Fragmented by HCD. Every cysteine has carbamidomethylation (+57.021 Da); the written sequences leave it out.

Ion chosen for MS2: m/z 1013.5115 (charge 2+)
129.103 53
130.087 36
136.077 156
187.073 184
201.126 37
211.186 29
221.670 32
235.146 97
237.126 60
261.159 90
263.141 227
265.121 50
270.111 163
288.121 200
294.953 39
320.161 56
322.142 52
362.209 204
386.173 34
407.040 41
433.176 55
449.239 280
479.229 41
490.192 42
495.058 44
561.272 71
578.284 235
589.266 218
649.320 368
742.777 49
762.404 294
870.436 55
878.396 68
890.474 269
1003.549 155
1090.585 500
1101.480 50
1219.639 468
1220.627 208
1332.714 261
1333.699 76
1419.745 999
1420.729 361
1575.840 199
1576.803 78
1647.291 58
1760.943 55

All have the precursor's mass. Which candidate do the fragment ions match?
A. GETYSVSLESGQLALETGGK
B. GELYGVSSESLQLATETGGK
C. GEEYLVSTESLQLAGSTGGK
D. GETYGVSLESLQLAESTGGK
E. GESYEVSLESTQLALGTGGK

The answer is D.

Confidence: high
Explained peaks: y3 (261.159); y4 (362.209); y5 (449.239); y6 (578.284); y7 (649.320); y8 (762.404); y9 (890.474); y10 (1003.549); y11 (1090.585); y12 (1219.639); y13 (1332.714); y14 (1419.745); y16 (1575.840); b2 (187.073); b3 (288.121); y1-H2O (129.103); y1-NH3 (130.087); b3-H2O (270.111); b4-H2O (433.176); b5-H2O (490.192); b6-H2O (589.266); int. SL (201.126); int. TY-CO (237.126); int. TY (265.121); int. TYG (322.142); Y immonium (136.077)